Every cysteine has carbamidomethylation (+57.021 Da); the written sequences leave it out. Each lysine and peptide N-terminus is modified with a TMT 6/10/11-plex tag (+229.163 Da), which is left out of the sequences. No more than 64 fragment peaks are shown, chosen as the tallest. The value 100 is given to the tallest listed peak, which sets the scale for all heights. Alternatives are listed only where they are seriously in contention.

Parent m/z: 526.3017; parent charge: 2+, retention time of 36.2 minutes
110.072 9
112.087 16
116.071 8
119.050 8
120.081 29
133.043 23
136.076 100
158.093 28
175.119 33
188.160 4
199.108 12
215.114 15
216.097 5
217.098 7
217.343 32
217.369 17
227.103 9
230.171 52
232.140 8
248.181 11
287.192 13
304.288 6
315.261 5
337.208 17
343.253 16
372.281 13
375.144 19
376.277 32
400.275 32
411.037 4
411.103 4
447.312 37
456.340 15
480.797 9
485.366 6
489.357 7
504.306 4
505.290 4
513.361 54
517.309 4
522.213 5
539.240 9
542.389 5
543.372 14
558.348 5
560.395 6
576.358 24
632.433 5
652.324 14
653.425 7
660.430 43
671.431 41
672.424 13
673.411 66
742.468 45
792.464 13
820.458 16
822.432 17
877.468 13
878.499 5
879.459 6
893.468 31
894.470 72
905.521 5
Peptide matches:
  GILFCGR [99%]
Elemental formula: C44[13C]4H79N12[15N]O11S | Precursor mass error: +3.9 ppm | Intensity explained: 37% | Bonds covered: 6 of 6 | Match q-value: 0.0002 | Taxon: Rattus norvegicus | Residues the ladder does not order: none
Peak assignments:
- 112.087: imm(R-NH3)
- 120.081: imm(F)
- 133.043: imm(C(cam))
- 158.093: y1-NH3
- 175.119: y1
- 215.114: y2-NH3
- 230.171: tag ion
- 232.140: y2
- 287.192: b1
- 372.281: a2
- 375.144: y3-NH3
- 400.275: b2
- 485.366: a3
- 513.361: b3
- 522.213: y4-NH3
- 539.240: y4
- 632.433: a4
- 652.324: y5
- 660.430: b4
- 792.464: a5
- 820.458: b5

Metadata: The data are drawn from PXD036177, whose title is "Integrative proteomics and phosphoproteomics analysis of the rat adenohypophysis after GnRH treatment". Material from Rattus norvegicus was analysed. Experimental condition: material: adenohypophysis; multiplexed conditions: negative control and GnRH (gonadorelin) treated. The peptides result from digestion with trypsin. Mass spectrometer: Q Exactive HF. Fragmentation method: HCD.